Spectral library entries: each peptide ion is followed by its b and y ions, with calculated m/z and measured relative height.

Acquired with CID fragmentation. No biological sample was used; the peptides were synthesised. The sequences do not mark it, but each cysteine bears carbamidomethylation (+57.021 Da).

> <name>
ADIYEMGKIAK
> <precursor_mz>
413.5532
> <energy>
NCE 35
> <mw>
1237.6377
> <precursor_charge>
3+
mass                  Relative intensity    label
147.113               1                     y_1
166.121               1                     y_3++
187.071               11                    b_2
218.150               1                     y_2
230.168               1                     y_4++
258.679               1                     y_5++
300.155               5                     b_3
324.199               2                     y_6++
331.234               1                     y_3
388.720               13                    y_7++
454.713               1                     b_8++
459.329               1                     y_4
463.219               1                     b_4
470.252               32                    y_8++
511.255               1                     b_9++
516.350               1                     y_5
526.794               100                   y_9++
546.773               2                     b_10++
584.308               21                    y_10++
592.261               2                     b_5
647.391               1                     y_6
723.302               1                     b_6
776.433               1                     y_7
908.418               1                     b_8
939.497               1                     y_8
1021.502              1                     b_9

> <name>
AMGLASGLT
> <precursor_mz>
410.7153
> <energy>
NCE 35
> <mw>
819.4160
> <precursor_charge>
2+
mass                  Relative intensity    label
120.066               18                    y_1
203.085               38                    b_2
233.150               6                     y_2
260.106               13                    b_3
290.171               1                     y_3
373.190               35                    b_4
377.203               7                     y_4
444.228               7                     b_5
448.240               36                    y_5
531.260               3                     b_6
561.324               3                     y_6
588.281               9                     b_7
618.346               42                    y_7
701.365               100                   b_8
749.386               1                     y_8

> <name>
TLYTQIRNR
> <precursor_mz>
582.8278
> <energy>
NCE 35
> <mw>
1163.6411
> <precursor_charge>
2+
mass                  Relative intensity    label
175.119               19                    y_1
215.139               37                    b_2
279.677               1                     y_4++
289.162               36                    y_2
343.706               10                    y_5++
378.202               17                    b_3
394.230               31                    y_6++
445.263               15                    y_3
475.762               100                   y_7++
479.250               10                    b_4
532.304               39                    y_8++
558.347               21                    y_4
607.309               6                     b_5
686.406               13                    y_5
720.393               5                     b_6
787.453               22                    y_6
876.494               32                    b_7
950.517               18                    y_7
990.537               51                    b_8
1063.601              1                     y_8